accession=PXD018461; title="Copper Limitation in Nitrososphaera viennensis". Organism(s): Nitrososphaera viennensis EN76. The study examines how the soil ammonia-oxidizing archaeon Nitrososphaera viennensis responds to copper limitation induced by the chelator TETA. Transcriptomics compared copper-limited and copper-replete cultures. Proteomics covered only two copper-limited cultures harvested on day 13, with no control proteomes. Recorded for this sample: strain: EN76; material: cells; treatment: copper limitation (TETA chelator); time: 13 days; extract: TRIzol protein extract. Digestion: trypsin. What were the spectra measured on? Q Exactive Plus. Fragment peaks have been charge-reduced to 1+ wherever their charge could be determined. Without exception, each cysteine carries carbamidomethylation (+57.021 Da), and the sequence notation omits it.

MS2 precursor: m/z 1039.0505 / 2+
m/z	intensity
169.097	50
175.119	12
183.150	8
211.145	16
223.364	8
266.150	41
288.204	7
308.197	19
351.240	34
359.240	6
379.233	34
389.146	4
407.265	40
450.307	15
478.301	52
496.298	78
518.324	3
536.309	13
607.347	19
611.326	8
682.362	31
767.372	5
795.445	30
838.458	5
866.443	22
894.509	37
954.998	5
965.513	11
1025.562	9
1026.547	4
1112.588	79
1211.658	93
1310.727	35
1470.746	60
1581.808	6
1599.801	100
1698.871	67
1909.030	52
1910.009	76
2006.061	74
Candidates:
1. APPIVECVVSMVLADHAIR (confident, 99%)
PTMs: only the fixed ones | Monoisotopic mass: 2076.0860 Da | Matched intensity: 88% | Cleavages seen: 18 of 18 | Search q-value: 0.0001 | Protein match: Chorismate synthase (aroC, A0A060HMH8) | Position in protein: 339-357 | Taxon: Nitrososphaera viennensis | Neutral mass: 2076.086 Da
Peak assignments: 169.097 -> b2, 175.119 -> y1, 183.150 -> int. PI-CO, 211.145 -> int. PI, 266.150 -> b3, 288.204 -> y2, 308.197 -> int. PPI, 351.240 -> a4, 359.240 -> y3, 379.233 -> b4, 389.146 -> int. VEC, 407.265 -> int. PPIV, 450.307 -> a5, 478.301 -> b5, 496.298 -> y4, 536.309 -> int. PPIVE, 607.347 -> b6, 611.326 -> y5, 682.362 -> y6, 767.372 -> b7, 795.445 -> y7, 866.443 -> b8, 894.509 -> y8, 954.998 -> y17 2+, 965.513 -> b9, 1025.562 -> y9, 1112.588 -> y10, 1211.658 -> y11, 1310.727 -> y12, 1470.746 -> y13, 1581.808 -> b15, 1599.801 -> y14, 1698.871 -> y15, 2006.061 -> y18